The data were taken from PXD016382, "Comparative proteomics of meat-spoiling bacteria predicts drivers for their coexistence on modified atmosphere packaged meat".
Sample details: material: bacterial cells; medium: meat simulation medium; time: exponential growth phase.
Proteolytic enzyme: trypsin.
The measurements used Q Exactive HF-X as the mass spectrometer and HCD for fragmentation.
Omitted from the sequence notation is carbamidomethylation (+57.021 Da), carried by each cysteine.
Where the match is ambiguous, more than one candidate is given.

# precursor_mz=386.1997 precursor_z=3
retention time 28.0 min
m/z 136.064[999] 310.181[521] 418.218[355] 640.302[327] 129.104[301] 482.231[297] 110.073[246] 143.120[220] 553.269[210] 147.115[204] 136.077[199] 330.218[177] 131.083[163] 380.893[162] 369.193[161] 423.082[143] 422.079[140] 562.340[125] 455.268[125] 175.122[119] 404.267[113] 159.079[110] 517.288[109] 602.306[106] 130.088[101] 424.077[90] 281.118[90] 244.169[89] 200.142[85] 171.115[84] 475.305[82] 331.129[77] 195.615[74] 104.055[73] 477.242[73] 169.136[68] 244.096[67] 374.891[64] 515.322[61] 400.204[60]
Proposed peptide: KASMVSAGDYK (0.99)
Mods: none
Molecular formula: C49H81N13O17S
Precursor error: +15.4 ppm
Backbone bonds with an ion: 7 of 10
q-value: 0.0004
Protein's organism: Carnobacterium divergens
Measured neutral mass: 1155.577 Da
Peak labels: y1 at 147.115, y2 at 310.181, y4 at 482.231, y5 at 553.269, y6 at 640.302, b2 at 200.142, b4 at 418.218, b5 at 517.288, y1-H2O at 129.104, y1-NH3 at 130.088, b4-H2O at 400.204, internal-AGD at 244.096, internal-SAGD at 331.129, imm. M at 104.055, imm. Y at 136.077